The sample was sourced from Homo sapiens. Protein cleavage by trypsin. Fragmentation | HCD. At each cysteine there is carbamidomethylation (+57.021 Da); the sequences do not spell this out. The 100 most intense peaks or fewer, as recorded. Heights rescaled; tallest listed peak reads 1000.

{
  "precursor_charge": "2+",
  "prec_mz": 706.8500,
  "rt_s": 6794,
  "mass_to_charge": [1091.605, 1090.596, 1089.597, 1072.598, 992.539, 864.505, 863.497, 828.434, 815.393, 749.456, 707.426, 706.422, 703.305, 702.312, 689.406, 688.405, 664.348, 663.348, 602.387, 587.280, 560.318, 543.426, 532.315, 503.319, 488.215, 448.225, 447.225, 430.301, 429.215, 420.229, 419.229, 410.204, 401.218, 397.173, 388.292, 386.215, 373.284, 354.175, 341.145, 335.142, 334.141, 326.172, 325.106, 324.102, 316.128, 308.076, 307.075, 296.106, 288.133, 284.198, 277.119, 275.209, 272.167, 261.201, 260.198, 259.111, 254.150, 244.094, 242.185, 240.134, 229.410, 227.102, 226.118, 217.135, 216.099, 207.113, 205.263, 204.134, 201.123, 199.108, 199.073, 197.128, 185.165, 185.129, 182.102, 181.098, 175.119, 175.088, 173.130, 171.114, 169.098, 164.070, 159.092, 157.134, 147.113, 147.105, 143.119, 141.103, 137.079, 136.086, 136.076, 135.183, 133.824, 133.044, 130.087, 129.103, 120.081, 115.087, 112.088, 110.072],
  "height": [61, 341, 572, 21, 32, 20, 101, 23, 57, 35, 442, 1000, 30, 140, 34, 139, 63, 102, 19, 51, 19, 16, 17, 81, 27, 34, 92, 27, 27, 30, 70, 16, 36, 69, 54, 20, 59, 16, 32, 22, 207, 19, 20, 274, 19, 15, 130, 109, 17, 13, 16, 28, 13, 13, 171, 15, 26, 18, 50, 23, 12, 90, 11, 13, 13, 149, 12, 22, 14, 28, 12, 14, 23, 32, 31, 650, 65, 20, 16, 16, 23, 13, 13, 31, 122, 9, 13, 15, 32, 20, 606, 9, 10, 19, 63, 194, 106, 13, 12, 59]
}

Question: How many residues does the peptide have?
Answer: Its length is 11 residues.

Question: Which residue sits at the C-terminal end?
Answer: Lysine (K).

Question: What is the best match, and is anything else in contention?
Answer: YCPENFVDIKK (very high)

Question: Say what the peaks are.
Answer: 120.081 (Imm-F); 129.103 (y1-H2O+); 130.087 (y1-NH3+); 133.044 (Imm-C(cam)); 136.076 (Imm-Y); 137.079 (Imm-Y isotope); 147.113 (y1+); 275.209 (y2+); 296.106 (a2+); 324.102 (b2+); 325.106 (b2+ isotope); 341.145 (int(PEN)); 388.292 (y3+); 488.215 (int(PENF)); 503.319 (y4+); 587.280 (int(PENFV)); 602.387 (y5+); 702.312 (int(PENFVD)); 749.456 (y6+); 863.497 (y7+); 864.505 (y7+ isotope); 992.539 (y8+); 1089.597 (y9+); 1090.596 (y9+ isotope); 1091.605 (y9+ 2nd isotope)

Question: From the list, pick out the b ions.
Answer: b2.

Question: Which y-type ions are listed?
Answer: y1, y2, y3, y4, y5, y6, y7, y8 and y9.